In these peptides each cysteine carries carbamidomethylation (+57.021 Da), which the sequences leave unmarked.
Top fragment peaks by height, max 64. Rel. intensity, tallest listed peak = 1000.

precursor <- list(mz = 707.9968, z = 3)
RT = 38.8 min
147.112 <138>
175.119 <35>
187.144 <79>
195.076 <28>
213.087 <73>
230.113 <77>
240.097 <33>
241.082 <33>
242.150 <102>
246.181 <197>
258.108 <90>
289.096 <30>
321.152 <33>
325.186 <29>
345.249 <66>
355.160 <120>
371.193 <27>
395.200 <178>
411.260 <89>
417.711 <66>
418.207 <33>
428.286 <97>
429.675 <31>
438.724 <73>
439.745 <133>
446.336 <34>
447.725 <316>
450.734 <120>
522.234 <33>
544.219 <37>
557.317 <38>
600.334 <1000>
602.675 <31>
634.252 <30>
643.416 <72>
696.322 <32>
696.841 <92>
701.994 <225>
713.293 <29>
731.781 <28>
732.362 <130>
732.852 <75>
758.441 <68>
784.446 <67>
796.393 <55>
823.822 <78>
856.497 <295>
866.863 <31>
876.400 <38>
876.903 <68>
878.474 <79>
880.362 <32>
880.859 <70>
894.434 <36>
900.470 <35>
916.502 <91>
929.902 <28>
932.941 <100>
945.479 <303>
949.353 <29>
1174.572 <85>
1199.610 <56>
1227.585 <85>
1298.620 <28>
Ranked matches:
- QELCQAGGAGPDGTDGQLVVK with a sodium ion in place of a proton (+21.982 Da); the site is not settled: 90%
Organism: Mus musculus
Identified fragments:
y1 147.112
a2 230.113
b2-18 240.097
b2-17 241.082
y2 246.181
b2 258.108
y3 345.249
b3 371.193
y6 643.416
y15(2+) 696.841
precursor-18(3+) 701.994
b6-17 713.293
y16(2+) 732.362
y7 758.441
y17(2+) 796.393
y18(2+) 876.400
y18(2+) 13C 876.903
y9 916.502
y19(2+) 932.941

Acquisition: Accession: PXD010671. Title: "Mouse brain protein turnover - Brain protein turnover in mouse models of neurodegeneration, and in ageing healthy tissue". The sample was obtained from Mus musculus. Sample details: medium: heavy lysine (13C6-lysine) diet. Proteolytic enzyme: trypsin. The instrument was Q Exactive, and the fragmentation method was HCD.